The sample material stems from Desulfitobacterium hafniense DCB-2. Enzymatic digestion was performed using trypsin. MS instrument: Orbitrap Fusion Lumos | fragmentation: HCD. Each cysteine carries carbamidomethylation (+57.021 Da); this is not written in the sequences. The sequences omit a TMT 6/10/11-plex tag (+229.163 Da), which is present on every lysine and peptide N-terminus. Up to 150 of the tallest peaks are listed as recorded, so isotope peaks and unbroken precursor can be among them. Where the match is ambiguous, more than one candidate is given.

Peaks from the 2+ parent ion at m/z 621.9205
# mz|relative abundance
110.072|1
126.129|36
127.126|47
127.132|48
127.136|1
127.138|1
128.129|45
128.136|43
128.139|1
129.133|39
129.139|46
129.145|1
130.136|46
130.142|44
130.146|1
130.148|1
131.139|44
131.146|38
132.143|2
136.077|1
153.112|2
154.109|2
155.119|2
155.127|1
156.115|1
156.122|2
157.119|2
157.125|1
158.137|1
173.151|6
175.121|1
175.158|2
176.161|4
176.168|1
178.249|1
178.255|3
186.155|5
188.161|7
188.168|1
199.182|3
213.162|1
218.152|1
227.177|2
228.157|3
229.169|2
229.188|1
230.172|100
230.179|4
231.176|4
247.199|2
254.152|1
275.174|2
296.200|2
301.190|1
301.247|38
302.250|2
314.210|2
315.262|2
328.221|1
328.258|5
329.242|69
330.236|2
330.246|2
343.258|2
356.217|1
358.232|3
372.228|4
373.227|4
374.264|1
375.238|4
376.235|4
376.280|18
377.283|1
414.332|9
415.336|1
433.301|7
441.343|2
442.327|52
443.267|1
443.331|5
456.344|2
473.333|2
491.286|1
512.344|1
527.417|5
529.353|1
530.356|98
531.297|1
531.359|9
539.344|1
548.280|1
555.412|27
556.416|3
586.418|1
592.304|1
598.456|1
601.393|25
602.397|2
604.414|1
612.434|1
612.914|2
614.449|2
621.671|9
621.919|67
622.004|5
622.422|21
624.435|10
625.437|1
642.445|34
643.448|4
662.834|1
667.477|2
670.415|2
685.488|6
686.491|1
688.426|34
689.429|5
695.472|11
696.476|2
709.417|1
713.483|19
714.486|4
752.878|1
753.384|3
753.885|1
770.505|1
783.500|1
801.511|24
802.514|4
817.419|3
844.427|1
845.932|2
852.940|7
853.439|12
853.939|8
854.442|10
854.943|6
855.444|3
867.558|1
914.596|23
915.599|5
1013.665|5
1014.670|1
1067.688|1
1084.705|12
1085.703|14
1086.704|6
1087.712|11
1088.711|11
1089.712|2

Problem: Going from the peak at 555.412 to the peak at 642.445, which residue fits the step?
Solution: The gap equals 87.033 and corresponds to serine (S), which has a residue mass of 87.032.

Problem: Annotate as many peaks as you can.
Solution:
- y1, 376.280
- y2, 433.301
- y3, 530.356
- y4, 601.393
- y5, 688.426
- y6, 801.511
- y7, 914.596
- b1, 329.242
- b2, 442.327
- b3, 555.412
- b4, 642.445
- b5, 713.483
- b7, 867.558
- y3-18, 512.344
- y5-18, 670.415
- y6-18, 783.500
- b4-18, 624.435
- b5-18, 695.472
- a1, 301.247
- a2, 414.332
- a3, 527.417
- a4, 614.449
- a5, 685.488
- precursor-18^2, 612.914
- precursor^2, 621.919
- int. II-28, 199.182
- int. II, 227.177
- int. IIS-18, 296.200
- int. IIS, 314.210
- tag ion, 230.172
- reporter ion, 126.129
- reporter ion, 127.126
- reporter ion, 127.132
- reporter ion, 127.136
- reporter ion, 127.138
- reporter ion, 128.129
- reporter ion, 128.136
- reporter ion, 128.139
- reporter ion, 129.133
- reporter ion, 129.139
- reporter ion, 129.145
- reporter ion, 130.136
- reporter ion, 130.142
- reporter ion, 130.146
- reporter ion, 130.148
- reporter ion, 131.139
- reporter ion, 131.146
- reporter ion M+1, 132.143
- tag ion M+1, 231.176
- a1 M+1, 302.250
- b1 M+1, 330.246
- y1 M+1, 377.283
- a2 M+1, 415.336
- b2 M+1, 443.331
- y3 M+1, 531.359
- b3 M+1, 556.416
- y4 M+1, 602.397
- precursor^2 M+1, 622.422
- b4-18 M+1, 625.437
- b4 M+1, 643.448
- a5 M+1, 686.491
- y5 M+1, 689.429
- b5-18 M+1, 696.476
- b5 M+1, 714.486
- y6 M+1, 802.514
- y7 M+1, 915.599

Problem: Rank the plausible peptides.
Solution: VIISAPGK
Estimated probability: 99%
Not ruled out: none

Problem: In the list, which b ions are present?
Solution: b1, b2, b3, b4, b5 and b7.